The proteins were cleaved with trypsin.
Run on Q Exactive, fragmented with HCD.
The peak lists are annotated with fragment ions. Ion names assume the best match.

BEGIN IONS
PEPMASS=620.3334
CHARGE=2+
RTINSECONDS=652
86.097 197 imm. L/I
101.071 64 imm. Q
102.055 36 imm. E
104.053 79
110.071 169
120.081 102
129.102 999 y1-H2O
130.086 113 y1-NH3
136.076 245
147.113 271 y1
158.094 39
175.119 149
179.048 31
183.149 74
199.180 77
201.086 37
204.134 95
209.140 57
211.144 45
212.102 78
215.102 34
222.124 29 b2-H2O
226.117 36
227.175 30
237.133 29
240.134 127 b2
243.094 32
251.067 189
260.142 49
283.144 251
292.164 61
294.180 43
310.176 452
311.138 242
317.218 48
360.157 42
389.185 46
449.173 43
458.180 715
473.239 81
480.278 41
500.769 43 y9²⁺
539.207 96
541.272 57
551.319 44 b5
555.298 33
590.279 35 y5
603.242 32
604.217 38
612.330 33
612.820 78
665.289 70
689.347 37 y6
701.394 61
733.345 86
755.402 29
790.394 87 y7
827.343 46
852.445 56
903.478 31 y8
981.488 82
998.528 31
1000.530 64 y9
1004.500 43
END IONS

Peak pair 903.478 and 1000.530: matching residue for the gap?
Here the gap is 97.052, a match for proline (P) with its residue mass of 97.053.

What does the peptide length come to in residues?
11 residues in total.

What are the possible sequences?
[-17.0265]-QKPLTVEQADK
ID confidence: 99%

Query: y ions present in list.
y1, y5, y6, y7, y8 and y9.

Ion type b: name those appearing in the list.
b2 and b5.

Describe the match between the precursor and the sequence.
The mass error is +1.3 ppm, as the calculated m/z is 620.3326.

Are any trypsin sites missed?
It has none.